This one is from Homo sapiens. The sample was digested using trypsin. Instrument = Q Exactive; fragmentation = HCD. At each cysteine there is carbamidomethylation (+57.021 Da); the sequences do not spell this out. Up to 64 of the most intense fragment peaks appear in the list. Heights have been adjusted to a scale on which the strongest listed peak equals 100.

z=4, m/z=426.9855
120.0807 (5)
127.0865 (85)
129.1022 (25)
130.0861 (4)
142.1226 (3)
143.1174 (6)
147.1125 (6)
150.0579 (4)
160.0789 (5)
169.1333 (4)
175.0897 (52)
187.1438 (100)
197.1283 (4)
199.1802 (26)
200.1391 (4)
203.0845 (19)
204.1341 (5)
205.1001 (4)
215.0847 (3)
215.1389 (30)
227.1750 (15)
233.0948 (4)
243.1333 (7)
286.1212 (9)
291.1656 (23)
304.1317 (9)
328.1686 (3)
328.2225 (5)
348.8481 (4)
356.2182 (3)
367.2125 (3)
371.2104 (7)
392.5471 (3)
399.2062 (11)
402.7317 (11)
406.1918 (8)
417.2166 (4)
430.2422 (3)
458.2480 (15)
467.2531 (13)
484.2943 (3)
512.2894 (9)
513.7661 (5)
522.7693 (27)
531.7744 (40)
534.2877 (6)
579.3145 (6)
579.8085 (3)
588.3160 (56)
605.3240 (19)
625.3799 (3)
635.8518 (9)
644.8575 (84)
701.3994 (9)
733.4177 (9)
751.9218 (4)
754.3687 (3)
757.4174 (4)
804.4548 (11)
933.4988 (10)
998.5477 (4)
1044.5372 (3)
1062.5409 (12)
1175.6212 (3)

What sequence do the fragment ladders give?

The precursor ion (m/z 426.9855, charge 4+) has a neutral mass of 1703.913 Da.

y series from the C-terminal end, starting value H2O + H+ (19.018):
y1 147.1125: +128.0947 = K
y2 204.1341: +57.0216 = G
y3 291.1656: +87.0315 = S
y4 406.1918: +115.0262 = D
y5 534.2877: +128.0959 = K
y6 605.3240: +71.0363 = A
y7 733.4177: +128.0937 = K
y8 804.4548: +71.0371 = A
y9 933.4988: +129.0440 = E
y10 1062.5409: +129.0421 = E
y11 1175.6212: +113.0803 = L/I
The whole peptide (MH+) lies 529.30 above the last y ion, matching an unassigned stretch

Reading the b ions from the N-terminus, with a proton (1.007) as the start:
b2 203.0845: +202.0772 = tentatively A + M, or D + S, or T + T, order unknown
b3 304.1317: +101.0472 = T
b4 417.2166: +113.0849 = L/I

Across the two ladders, b 417.2166 to the complement of y 1175.6212: 113.09 = L/I

These singly charged ions give only part of the sequence: [202.0772]TLLLEEAKAKDSGK. Leu and Ile weigh the same, so both are written L.

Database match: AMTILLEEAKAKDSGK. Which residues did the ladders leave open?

202.0772 Da is AM, whose residues add up to 202.078.
Calculated mass 1703.913 Da; observed 1703.913 Da.

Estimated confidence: very strong, 99%
Assignments:
129.10,y1-H2O
130.09,y1-NH3
147.11,y1
175.09,a2
187.14,int TI-CO
197.13,int TI-H2O
199.18,int IL-CO
200.14,int AK
203.08,b2
204.13,y2
205.10,int MT-CO
215.08,int MT-H2O
215.14,int TI
227.18,int IL
233.09,int MT
243.13,int LE
286.12,b3-H2O
291.17,y3
304.13,b3
328.22,int TIL
356.22,int LLE
367.21,y7++
392.55,y11+++
399.21,b4-H2O
402.73,y8++
406.19,y4
417.22,b4
430.24,y12+++
458.25,y9-H2O++
467.25,y9++
512.29,b5-H2O
522.77,y10-H2O++
531.77,y10++
534.29,y5
579.31,y11-H2O++
579.81,y11-NH3++
588.32,y11++
605.32,y6
635.85,y12-H2O++
644.86,y12++
701.40,y13++
733.42,y7
751.92,y14++
804.45,y8
933.50,y9
1044.54,y10-H2O
1062.54,y10
1175.62,y11